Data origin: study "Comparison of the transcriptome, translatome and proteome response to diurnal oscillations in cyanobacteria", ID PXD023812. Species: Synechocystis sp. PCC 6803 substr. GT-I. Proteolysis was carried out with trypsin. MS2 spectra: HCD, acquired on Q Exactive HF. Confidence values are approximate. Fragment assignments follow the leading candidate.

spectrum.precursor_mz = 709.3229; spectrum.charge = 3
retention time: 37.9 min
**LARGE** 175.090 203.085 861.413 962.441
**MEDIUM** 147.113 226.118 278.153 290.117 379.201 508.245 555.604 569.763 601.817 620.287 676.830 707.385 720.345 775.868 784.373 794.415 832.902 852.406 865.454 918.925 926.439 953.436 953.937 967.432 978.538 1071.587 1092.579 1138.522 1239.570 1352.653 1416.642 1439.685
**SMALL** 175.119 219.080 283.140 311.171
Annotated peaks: {"y1": 147.113, "y2": 278.153, "y3": 379.201, "y4": 508.245, "y7": 926.439, "y9": 1138.522, "y9(2+)": 569.763, "y10": 1239.570, "y10(2+)": 620.287, "y11": 1352.653, "y11(2+)": 676.830, "y12": 1439.685, "y12(2+)": 720.345, "y13(2+)": 784.373, "y14(2+)": 832.902, "y15(2+)": 861.413, "y16(2+)": 918.925, "y17(2+)": 962.441, "b2": 203.085, "b3": 290.117, "y13-NH3(2+)": 775.868, "y15-H2O(2+)": 852.406, "y17-H2O(2+)": 953.436, "y17-NH3(2+)": 953.937, "a2": 175.090, "internal MS": 219.080, "internal PQ": 226.118, "internal GPQ": 283.140}
ID: AMSDGPQSLTPDRFDETMK
Estimated confidence: 0.99
Monoisotopic mass: 2124.9456 Da
Mass error: +0.6 ppm
Explained intensity: 83%
Cleavages seen: 14 of 18
Protein: Carboxysome formation protein (ccmA, P72864)
Observed mass: 2124.947 Da
Stretches of unproven order: A1-M2, P11-D12, R13-D15